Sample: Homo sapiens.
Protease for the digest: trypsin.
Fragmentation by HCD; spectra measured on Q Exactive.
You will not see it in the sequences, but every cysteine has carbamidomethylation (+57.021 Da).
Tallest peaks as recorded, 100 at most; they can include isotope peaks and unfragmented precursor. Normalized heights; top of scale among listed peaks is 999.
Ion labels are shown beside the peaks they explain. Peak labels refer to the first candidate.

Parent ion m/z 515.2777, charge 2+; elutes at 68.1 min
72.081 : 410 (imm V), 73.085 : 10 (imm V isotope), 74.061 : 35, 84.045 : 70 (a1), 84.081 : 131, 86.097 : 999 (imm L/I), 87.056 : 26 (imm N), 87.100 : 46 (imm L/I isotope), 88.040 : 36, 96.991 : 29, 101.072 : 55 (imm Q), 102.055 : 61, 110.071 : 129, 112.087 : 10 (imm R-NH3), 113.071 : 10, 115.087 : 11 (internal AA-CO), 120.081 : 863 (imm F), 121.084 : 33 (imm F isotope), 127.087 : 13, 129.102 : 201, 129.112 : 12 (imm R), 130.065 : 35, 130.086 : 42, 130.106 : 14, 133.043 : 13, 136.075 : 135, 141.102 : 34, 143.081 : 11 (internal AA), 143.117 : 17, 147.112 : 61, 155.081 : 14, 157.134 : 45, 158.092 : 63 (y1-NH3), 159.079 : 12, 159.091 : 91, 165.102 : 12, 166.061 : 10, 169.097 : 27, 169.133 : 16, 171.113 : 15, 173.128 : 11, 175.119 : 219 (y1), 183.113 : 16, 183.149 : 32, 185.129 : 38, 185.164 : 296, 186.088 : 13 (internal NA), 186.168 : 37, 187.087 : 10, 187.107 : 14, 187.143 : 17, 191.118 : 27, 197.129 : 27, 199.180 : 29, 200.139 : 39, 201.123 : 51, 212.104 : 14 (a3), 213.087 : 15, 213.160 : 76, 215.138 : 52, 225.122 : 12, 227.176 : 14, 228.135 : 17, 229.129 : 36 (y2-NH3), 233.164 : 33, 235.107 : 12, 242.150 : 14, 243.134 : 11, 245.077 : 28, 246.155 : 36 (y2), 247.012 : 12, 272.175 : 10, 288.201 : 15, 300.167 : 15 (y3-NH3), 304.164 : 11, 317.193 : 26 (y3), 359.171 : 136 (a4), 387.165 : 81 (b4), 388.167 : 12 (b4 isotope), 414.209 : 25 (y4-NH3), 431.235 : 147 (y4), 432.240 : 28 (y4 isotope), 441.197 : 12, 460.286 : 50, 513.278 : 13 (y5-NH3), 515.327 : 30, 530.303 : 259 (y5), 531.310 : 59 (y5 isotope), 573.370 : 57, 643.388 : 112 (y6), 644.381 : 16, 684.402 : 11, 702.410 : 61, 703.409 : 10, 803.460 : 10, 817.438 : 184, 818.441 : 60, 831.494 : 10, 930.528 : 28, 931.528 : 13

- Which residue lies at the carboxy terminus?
  Arginine, symbol R.

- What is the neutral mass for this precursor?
  Take the m/z, subtract 1.00728, multiply what remains by 2, and you get 1028.541 Da.

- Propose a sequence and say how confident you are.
  (pyro)-QGAFLVNAAR 0.99
Probable second peptide in the scan: VLDELTLAR/2 at m/z 515.30, with b2 213.160, y4 460.286, y5 573.370, y6 702.410, y7 817.438, y8 930.528